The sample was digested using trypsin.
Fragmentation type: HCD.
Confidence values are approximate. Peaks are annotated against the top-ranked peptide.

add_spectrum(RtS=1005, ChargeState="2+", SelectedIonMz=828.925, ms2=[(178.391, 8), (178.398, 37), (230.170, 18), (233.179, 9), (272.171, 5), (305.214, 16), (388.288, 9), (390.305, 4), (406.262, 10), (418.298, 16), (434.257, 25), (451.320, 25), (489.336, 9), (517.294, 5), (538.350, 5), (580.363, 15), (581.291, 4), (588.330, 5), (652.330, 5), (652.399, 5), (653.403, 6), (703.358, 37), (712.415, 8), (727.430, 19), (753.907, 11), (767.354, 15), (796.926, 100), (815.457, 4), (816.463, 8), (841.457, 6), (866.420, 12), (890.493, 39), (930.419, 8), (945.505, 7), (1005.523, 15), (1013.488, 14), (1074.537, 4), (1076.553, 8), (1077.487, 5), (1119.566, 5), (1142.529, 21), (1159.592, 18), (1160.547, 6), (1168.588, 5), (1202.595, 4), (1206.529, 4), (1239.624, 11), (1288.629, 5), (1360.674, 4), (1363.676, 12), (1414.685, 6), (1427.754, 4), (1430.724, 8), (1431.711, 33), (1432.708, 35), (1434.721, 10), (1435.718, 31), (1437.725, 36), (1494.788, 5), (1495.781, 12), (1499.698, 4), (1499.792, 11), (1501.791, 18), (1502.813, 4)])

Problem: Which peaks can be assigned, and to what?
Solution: 305.214 tag ion; 406.262 a(1); 434.257 b(1); 451.320 y(1); 517.294 b(2)-CH4SO; 580.363 y(2); 581.291 b(2); 588.330 b(3)-CH4SO; 652.330 b(3); 703.358 b(4)-CH4SO; 727.430 y(3); 767.354 b(4); 796.926 prec-CH4SO^2; 866.420 b(5)-CH4SO; 890.493 y(4); 930.419 b(5); 1005.523 y(5); 1013.488 b(6)-CH4SO; 1076.553 y(6); 1077.487 b(6); 1142.529 b(7)-CH4SO; 1159.592 y(7)-CH4SO; 1206.529 b(7)

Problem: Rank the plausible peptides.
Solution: (+304.21)-EM(+15.99)ADYFEK(+304.21), probability 0.99
Another precursor seems to contribute: (+304.21)-LAYYESSSK(+304.21), 2+, precursor 828.46. Ions: 489.336 b(2); 538.350 y(2); 652.399 b(3); 712.415 y(4); 815.457 b(4); 841.457 y(5)